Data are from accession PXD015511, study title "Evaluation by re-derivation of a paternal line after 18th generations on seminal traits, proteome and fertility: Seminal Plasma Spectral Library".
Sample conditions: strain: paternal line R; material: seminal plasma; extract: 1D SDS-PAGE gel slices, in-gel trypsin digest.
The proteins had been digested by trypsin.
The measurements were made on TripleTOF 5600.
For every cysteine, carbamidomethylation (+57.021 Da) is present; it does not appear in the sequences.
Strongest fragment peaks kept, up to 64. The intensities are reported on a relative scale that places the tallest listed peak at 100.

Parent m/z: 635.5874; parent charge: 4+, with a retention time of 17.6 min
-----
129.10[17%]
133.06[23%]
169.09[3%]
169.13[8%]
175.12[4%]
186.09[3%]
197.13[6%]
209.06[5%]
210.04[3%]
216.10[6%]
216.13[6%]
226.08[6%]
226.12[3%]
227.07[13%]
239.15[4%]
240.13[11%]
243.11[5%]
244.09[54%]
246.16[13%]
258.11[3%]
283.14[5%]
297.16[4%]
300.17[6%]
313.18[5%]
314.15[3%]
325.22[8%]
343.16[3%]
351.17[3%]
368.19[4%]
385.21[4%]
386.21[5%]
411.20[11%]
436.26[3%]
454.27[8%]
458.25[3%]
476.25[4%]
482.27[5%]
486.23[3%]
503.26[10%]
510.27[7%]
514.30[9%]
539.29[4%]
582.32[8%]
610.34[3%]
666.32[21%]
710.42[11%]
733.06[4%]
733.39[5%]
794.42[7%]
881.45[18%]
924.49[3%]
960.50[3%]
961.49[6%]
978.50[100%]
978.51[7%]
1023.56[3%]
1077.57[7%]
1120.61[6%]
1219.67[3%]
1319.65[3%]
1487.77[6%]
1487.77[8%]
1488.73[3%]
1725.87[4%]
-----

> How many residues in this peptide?
It contains 23 residues.

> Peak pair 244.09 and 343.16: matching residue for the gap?
Gap of 99.07 observed, consistent with residue mass 99.07 for valine (V).

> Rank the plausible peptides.
DQVPVKEQKPAGGQVPSKYQEAR
Estimated confidence: 0.99
Other contenders: nothing close

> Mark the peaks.
169.13 [int. VP-CO] | 175.12 [y1] | 186.09 [int. GQ] | 197.13 [int. VP] | 216.10 [a2] | 216.13 [int. SK] | 226.08 [b2-H2O] | 226.12 [int. PAG] | 227.07 [b2-NH3] | 243.11 [int. GGQ] | 244.09 [b2] | 246.16 [y2] | 258.11 [int. EQ] | 283.14 [int. PAGG] | 325.22 [int. PVK] | 343.16 [b3] | 368.19 [int. KEQ-H2O] | 386.21 [int. KEQ] | 411.20 [int. PAGGQ] | 454.27 [int. PVKE] | 476.25 [int. PSKY] | 486.23 [y4-NH3] | 503.26 [y4] | 510.27 [int. PAGGQV] | 514.30 [int. KEQK] | 539.29 [b5] | 582.32 [int. PVKEQ] | 666.32 [y5] | 710.42 [int. PVKEQK] | 733.06 [y20+++] | 794.42 [y6] | 881.45 [y7] | 924.49 [b8] | 960.50 [y8-H2O] | 961.49 [y8-NH3] | 978.50 [y8] | 1077.57 [y9] | 1319.65 [y12] | 1487.77 [y14] | 1725.87 [y16-H2O]

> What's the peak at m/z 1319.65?
The identity of the m/z 1319.65 peak is y12: the last 12 residues (GGQVPSKYQEAR), charge 1+.

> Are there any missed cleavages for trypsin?
The peptide has 2, after K6 and K18.